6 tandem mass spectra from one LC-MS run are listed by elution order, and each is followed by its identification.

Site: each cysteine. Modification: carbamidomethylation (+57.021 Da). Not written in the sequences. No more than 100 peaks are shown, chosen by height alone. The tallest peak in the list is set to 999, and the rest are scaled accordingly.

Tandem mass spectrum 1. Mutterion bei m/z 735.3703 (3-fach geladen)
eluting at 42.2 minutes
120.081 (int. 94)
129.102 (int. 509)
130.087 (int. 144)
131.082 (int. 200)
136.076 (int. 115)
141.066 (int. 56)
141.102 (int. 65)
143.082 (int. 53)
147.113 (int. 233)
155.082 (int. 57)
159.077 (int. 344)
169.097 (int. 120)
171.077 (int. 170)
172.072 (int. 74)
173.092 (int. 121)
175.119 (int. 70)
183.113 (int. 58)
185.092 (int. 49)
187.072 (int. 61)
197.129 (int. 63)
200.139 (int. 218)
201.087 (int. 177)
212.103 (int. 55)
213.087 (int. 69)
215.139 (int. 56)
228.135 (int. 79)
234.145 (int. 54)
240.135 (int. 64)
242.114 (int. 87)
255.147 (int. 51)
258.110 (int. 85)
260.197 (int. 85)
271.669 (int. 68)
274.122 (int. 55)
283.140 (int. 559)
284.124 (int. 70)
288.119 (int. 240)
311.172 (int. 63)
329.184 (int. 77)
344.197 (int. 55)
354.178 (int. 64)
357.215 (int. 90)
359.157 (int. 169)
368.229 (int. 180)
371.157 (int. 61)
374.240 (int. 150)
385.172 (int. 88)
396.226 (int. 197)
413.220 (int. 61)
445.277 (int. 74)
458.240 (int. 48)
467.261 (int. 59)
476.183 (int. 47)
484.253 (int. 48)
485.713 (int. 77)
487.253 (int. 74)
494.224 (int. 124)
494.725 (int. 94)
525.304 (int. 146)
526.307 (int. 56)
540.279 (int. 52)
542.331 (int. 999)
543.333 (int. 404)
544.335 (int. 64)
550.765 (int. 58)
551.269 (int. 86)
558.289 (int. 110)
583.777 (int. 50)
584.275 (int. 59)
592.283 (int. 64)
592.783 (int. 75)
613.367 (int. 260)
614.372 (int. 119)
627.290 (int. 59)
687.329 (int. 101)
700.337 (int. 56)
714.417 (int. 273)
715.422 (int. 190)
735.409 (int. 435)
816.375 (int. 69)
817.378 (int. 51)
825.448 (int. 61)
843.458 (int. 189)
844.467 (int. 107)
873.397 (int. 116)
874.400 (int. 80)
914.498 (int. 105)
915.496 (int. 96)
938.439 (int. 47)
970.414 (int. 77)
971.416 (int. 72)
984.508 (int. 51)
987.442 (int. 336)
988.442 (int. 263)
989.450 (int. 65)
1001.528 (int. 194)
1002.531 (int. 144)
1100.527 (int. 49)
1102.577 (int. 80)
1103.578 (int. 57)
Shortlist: {"TGEAKAEEGNLTSAETAPANIK via the M+2 peak": "very high"}
Calculated mass: 2201.0812 Da
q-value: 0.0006
Residues the ladder does not order: T1-G2
Fragment annotation:
y1-H2O: 129.102
y1-NH3: 130.087
a2: 131.082
b2-H2O: 141.066
int. AP-CO: 141.102
y1: 147.113
int. TA-H2O: 155.082
b2: 159.077
int. AP: 169.097
int. GN: 172.072
int. TA: 173.092
int. GE: 187.072
int. LT-H2O: 197.129
int. AK: 200.139
int. EA: 201.087
int. LT: 215.139
int. NL: 228.135
int. APA: 240.135
int. GEA: 258.110
y2: 260.197
y5^2+: 271.669
int. PAN: 283.140
b3: 288.119
int. EAK-H2O: 311.172
int. EAK: 329.184
int. APAN: 354.178
y3-NH3: 357.215
b4: 359.157
y3: 374.240
int. PANI: 396.226
y4: 445.277
b10-NH3^2+: 485.713
b5: 487.253
b10^2+: 494.224
b10^2+ M+1: 494.725
y5-NH3: 525.304
y5-NH3 M+1: 526.307
b6-H2O: 540.279
y5: 542.331
y5 M+1: 543.333
y5 M+2: 544.335
b11^2+: 550.765
b11^2+ M+1: 551.269
b6: 558.289
b12-H2O^2+: 592.283
b12-H2O^2+ M+1: 592.783
y6: 613.367
y6 M+1: 614.372
b7: 687.329
y7: 714.417
y7 M+1: 715.422
b8: 816.375
b8 M+1: 817.378
y8-H2O: 825.448
y8: 843.458
y8 M+1: 844.467
b9: 873.397
b9 M+1: 874.400
y9: 914.498
y9 M+1: 915.496
b10-NH3: 970.414
b10-NH3 M+1: 971.416
y10-NH3: 984.508
b10: 987.442
b10 M+1: 988.442
b10 M+2: 989.450
y10: 1001.528
y10 M+1: 1002.531
b11: 1100.527
y11: 1102.577
y11 M+1: 1103.578

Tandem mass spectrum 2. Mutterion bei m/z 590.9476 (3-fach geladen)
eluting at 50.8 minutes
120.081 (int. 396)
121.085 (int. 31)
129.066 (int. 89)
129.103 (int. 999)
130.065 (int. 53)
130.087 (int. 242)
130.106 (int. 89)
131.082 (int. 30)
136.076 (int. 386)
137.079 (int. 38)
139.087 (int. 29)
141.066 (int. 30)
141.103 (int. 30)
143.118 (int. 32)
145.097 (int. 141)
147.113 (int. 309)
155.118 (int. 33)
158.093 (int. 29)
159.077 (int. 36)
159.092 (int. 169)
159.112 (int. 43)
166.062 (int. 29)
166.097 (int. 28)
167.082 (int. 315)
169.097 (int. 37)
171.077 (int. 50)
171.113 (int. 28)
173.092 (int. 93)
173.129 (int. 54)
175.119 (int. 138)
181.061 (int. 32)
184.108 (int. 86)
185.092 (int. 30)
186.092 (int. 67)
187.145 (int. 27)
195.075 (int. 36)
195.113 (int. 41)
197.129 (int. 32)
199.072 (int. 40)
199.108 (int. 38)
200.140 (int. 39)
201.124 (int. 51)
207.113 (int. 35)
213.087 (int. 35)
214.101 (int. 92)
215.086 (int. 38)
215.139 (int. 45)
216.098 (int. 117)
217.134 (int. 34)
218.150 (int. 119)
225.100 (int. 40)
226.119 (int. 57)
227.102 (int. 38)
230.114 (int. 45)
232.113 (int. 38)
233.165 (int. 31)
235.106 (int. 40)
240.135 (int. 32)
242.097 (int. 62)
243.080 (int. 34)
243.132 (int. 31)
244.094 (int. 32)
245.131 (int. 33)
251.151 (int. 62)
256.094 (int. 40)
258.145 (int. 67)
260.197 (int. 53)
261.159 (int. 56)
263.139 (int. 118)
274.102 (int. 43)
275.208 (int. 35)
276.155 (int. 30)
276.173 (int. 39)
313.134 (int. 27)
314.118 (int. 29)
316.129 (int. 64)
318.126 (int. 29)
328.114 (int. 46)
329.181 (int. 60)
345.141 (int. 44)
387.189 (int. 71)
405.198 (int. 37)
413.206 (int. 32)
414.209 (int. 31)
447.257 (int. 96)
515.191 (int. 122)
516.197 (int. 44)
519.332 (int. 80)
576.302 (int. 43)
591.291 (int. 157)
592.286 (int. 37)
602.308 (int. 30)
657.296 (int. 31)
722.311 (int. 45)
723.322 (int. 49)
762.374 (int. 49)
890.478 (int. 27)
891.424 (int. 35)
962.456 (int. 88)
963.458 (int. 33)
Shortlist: {"QMASDFKAEWETQAK via the M+1 peak": "very high"}
Calculated mass: 1768.8090 Da
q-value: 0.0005
Residues the ladder does not order: Q1-K7, T12-Q13
Fragment annotation:
F immonium: 120.081
F immonium M+1: 121.085
y1-H2O: 129.103
y1-NH3: 130.087
y1-H2O M+1: 130.106
y1: 147.113
W immonium: 159.092
y2-H2O: 200.140
y2-NH3: 201.124
y2: 218.150
a2: 232.113
b2-H2O: 242.097
b2-NH3: 243.080
int. ASD-H2O: 256.094
int. ASD: 274.102
b3-H2O: 313.134
b3-NH3: 314.118
y3-NH3: 329.181
y4: 447.257
b5-H2O: 515.191
b5-H2O M+1: 516.197
y5: 576.302
y6: 762.374
y7: 891.424
y8: 962.456
y8 M+1: 963.458

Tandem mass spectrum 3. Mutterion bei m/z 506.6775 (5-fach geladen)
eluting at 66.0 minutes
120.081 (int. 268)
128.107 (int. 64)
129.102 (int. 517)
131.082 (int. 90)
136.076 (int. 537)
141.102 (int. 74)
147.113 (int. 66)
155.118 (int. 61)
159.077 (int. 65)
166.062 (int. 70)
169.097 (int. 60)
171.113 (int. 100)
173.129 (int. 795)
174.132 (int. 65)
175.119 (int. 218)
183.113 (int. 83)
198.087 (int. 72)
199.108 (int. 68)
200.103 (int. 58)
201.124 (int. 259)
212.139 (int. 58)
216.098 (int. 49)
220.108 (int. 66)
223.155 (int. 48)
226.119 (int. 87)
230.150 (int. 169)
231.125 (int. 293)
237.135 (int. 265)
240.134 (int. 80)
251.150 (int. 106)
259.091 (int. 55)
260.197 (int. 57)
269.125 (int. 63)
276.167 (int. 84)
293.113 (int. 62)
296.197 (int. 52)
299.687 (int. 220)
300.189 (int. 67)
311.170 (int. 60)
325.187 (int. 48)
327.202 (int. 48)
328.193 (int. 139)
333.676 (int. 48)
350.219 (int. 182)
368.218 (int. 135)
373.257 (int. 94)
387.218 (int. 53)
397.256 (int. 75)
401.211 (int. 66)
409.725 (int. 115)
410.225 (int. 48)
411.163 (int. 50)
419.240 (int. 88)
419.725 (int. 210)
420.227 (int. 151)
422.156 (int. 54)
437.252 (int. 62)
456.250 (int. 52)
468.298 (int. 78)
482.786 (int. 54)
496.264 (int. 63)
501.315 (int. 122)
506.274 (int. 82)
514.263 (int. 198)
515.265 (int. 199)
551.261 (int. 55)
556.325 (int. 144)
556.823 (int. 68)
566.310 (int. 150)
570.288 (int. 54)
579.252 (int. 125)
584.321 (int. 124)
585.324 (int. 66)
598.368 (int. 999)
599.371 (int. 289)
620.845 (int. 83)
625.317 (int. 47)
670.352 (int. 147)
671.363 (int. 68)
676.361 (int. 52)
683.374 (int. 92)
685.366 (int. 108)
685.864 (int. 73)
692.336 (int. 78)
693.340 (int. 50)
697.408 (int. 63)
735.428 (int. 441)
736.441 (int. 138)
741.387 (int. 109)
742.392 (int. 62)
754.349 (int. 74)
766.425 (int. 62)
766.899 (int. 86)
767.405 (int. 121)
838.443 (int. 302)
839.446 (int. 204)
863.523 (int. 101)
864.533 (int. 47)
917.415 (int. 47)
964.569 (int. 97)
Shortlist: {"LSIPTKENLYEEFTKHPQVVR via the M+1 peak": "very high"}
Calculated mass: 2527.3435 Da
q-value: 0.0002
Residues the ladder does not order: L1-S2, I3-L9
Fragment annotation:
F immonium: 120.081
Y immonium: 136.076
int. PT-CO: 171.113
a2: 173.129
a2 M+1: 174.132
y1: 175.119
b2-H2O: 183.113
int. PT: 199.108
b2: 201.124
int. TK-H2O: 212.139
int. PQ: 226.119
int. TK: 230.150
int. EE: 259.091
int. YE: 293.113
b3-H2O: 296.197
y5^2+: 299.687
y5^2+ M+1: 300.189
int. PQV: 325.187
int. PTK: 327.202
y6^2+: 368.218
y3: 373.257
int. YEE: 422.156
y8^2+: 482.786
y4: 501.315
y9^2+: 556.325
y9^2+ M+1: 556.823
int. PTKEN: 570.288
y5: 598.368
y5 M+1: 599.371
y10^2+: 620.845
y11-H2O^2+: 676.361
int. PTKENL: 683.374
y11^2+: 685.366
y11^2+ M+1: 685.864
y6: 735.428
y12^2+: 766.899
y12^2+ M+1: 767.405
y7: 863.523
y7 M+1: 864.533
y8: 964.569

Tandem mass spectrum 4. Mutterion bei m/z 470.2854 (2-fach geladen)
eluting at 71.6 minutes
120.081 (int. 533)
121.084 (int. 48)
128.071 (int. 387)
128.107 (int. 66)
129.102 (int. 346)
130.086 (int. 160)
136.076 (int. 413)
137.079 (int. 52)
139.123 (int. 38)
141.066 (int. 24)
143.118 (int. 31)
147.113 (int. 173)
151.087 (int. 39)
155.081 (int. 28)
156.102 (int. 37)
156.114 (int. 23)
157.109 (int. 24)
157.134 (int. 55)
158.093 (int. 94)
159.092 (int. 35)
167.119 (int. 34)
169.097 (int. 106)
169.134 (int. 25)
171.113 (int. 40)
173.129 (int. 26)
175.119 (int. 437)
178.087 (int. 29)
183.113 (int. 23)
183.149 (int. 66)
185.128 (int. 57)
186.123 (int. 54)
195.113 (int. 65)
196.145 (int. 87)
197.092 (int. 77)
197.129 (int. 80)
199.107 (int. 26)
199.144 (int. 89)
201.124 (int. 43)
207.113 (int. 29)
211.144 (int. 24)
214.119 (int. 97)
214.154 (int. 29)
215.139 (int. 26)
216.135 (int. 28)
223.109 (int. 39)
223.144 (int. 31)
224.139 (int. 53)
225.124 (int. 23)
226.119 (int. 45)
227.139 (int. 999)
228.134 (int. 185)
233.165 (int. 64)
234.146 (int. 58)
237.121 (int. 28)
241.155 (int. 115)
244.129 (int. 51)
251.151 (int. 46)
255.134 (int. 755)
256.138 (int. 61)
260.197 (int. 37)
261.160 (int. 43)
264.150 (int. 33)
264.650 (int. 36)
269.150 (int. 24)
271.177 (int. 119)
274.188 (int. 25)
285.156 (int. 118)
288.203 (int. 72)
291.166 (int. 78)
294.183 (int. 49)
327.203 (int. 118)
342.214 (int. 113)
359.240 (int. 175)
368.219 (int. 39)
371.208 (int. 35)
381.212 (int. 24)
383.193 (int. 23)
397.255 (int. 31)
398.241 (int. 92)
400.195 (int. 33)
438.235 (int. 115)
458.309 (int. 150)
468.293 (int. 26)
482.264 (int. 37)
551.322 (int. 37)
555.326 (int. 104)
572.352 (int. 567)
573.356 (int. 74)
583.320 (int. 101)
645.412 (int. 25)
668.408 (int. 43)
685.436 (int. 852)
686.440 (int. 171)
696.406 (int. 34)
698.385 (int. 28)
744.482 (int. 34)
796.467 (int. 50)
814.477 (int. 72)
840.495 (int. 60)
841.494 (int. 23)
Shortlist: {"(+26)-VEINVAIR": "high"}
Calculated mass: 938.5549 Da
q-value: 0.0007
Residues the ladder does not order: none
Fragment annotation:
int. VA-CO: 143.118
y1-H2O: 157.109
int. AI-CO: 157.134
y1-NH3: 158.093
int. VA: 171.113
y1: 175.119
int. AI: 185.128
int. NV-CO: 186.123
int. NV: 214.119
a2: 227.139
int. IN: 228.134
b2-H2O: 237.121
b2: 255.134
b2 M+1: 256.138
y2-NH3: 271.177
int. NVA: 285.156
y2: 288.203
int. INV: 327.203
y3-NH3: 342.214
y3: 359.240
b3: 368.219
int. INVA: 398.241
y4: 458.309
b4: 482.264
y5-NH3: 555.326
y5: 572.352
y5 M+1: 573.356
y6-NH3: 668.408
y6: 685.436
y6 M+1: 686.440
y7-H2O: 796.467
y7: 814.477

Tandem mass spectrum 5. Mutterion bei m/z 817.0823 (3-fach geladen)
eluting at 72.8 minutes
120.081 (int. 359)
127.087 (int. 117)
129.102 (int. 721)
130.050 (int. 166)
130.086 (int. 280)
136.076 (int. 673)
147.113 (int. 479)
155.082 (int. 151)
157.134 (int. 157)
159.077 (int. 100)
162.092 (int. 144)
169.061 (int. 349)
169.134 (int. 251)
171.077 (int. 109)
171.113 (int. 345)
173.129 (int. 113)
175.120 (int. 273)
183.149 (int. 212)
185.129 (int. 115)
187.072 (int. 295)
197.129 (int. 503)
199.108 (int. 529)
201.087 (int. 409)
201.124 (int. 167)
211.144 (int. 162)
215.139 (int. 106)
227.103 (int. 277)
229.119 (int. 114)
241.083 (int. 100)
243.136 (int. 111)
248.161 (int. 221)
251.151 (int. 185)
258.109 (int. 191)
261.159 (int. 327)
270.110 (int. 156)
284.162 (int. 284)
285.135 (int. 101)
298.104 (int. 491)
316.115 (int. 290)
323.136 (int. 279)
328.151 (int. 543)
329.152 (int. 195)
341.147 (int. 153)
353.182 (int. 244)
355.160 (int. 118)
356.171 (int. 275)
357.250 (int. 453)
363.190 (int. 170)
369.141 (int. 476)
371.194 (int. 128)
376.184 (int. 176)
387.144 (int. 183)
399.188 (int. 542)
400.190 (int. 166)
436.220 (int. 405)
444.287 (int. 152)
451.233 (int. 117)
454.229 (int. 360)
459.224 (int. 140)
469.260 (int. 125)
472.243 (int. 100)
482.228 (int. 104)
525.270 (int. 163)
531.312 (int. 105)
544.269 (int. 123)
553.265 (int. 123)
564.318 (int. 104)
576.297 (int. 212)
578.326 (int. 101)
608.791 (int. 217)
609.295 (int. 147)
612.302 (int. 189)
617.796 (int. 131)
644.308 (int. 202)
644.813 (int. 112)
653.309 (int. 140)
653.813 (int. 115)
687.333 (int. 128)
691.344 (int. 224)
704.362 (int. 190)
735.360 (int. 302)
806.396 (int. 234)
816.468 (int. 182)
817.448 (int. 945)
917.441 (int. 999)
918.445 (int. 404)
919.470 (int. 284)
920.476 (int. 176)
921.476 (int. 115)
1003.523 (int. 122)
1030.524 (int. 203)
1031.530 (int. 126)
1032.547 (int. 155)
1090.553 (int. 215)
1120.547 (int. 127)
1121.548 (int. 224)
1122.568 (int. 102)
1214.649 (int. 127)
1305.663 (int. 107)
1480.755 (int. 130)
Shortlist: {"EGEAIAFHLHEALLPECSSPIK via the M+1 peak": "very high"}
Calculated mass: 2447.2155 Da
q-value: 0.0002
Residues the ladder does not order: E1-G2, A4-L9, H10-E11, P15-E16, P20-I21
Fragment annotation:
F immonium: 120.081
y1-H2O: 129.102
y1-NH3: 130.086
y1: 147.113
a2: 159.077
b2-H2O: 169.061
b2: 187.072
int. GEA: 258.109
b3-H2O: 298.104
b3: 316.115
int. AFH: 356.171
y3: 357.250
b4-H2O: 369.141
int. GEAI: 371.194
y4: 444.287
int. LHEA: 451.233
y8^2+: 459.224
int. IAFH: 469.260
b5-H2O: 482.228
y5: 531.312
b10-H2O^2+: 544.269
b11-H2O^2+: 608.791
b11-H2O^2+ M+1: 609.295
b11^2+: 617.796
b12-H2O^2+: 644.308
b12-H2O^2+ M+1: 644.813
b12^2+: 653.309
b12^2+ M+1: 653.813
y6: 691.344
y8: 917.441
y8 M+1: 918.445
y9: 1030.524
y9 M+1: 1031.530
y20-H2O^2+: 1122.568
y11: 1214.649
y13: 1480.755

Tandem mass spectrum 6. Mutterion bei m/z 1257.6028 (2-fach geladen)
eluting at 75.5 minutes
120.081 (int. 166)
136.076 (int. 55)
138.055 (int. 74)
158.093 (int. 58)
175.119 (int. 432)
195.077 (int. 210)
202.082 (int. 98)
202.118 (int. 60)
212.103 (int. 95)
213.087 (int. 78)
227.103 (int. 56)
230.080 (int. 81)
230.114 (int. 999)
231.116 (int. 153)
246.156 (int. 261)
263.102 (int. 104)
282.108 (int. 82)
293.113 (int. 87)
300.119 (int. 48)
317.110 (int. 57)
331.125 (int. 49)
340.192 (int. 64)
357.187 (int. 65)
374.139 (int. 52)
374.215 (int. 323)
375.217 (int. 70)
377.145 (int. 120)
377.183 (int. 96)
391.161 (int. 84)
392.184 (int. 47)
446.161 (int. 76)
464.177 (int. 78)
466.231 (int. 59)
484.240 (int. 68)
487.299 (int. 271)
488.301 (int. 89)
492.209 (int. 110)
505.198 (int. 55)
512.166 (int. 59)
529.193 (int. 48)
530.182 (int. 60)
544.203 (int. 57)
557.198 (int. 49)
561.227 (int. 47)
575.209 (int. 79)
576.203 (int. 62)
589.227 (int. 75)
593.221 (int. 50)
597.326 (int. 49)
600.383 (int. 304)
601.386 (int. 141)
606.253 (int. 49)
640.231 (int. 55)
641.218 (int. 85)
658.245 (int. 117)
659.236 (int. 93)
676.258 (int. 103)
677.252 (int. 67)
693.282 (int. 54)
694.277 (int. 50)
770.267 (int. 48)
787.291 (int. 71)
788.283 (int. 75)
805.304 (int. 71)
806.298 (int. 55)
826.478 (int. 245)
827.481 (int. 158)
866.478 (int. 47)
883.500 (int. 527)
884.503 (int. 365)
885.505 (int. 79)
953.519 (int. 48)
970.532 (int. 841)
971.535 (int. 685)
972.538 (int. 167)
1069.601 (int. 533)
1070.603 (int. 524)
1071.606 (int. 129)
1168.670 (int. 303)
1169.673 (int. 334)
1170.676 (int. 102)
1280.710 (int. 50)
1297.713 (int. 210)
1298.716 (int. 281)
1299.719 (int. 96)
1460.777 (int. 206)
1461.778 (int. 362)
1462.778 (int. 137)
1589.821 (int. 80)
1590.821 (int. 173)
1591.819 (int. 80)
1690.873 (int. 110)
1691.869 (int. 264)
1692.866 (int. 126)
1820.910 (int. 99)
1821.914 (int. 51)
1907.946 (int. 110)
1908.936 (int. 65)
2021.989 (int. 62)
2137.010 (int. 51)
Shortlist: {"TQFDNSETEYEVVSGPELLQAR via the M+2 peak": "very high"}
Calculated mass: 2511.1765 Da
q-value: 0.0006
Residues the ladder does not order: T1-Q2, P16-E17
Fragment annotation:
F immonium: 120.081
Y immonium: 136.076
y1-NH3: 158.093
y1: 175.119
int. NS: 202.082
a2: 202.118
b2-H2O: 212.103
b2-NH3: 213.087
int. PE: 227.103
b2: 230.114
b2 M+1: 231.116
y2: 246.156
int. FD: 263.102
int. EY: 293.113
int. DNS: 317.110
int. NSE: 331.125
y3-NH3: 357.187
y3: 374.215
y3 M+1: 375.217
int. FDN: 377.145
b3: 377.183
int. QFD: 391.161
int. YEV: 392.184
int. FDNS: 464.177
y4: 487.299
y4 M+1: 488.301
b4: 492.209
b5-NH3: 589.227
y5: 600.383
y5 M+1: 601.386
b5: 606.253
b6-NH3: 676.258
b6: 693.282
b7-NH3: 805.304
y7: 826.478
y7 M+1: 827.481
y8-NH3: 866.478
y8: 883.500
y8 M+1: 884.503
y8 M+2: 885.505
y9: 970.532
y9 M+1: 971.535
y9 M+2: 972.538
y10: 1069.601
y10 M+1: 1070.603
y10 M+2: 1071.606
y11: 1168.670
y11 M+1: 1169.673
y11 M+2: 1170.676
y12: 1297.713
y12 M+1: 1298.716
y12 M+2: 1299.719
y13: 1460.777
y13 M+1: 1461.778
y13 M+2: 1462.778
y14: 1589.821
y14 M+1: 1590.821
y14 M+2: 1591.819
y15: 1690.873
y15 M+1: 1691.869
y15 M+2: 1692.866

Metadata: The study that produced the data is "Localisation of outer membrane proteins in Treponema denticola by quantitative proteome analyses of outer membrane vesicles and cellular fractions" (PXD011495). The sample was obtained from Treponema denticola ATCC 35405. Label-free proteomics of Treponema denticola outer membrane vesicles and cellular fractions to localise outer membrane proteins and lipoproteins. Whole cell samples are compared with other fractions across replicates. SDS-PAGE for 6 min, in-gel trypsin digestion, Orbitrap (Q Exactive) LC-MS/MS, label-free quantification with MaxQuant. Sample conditions: strain: ATCC 35405. Protease: trypsin. Mass spectrometer: Q Exactive. Fragmentation method: HCD.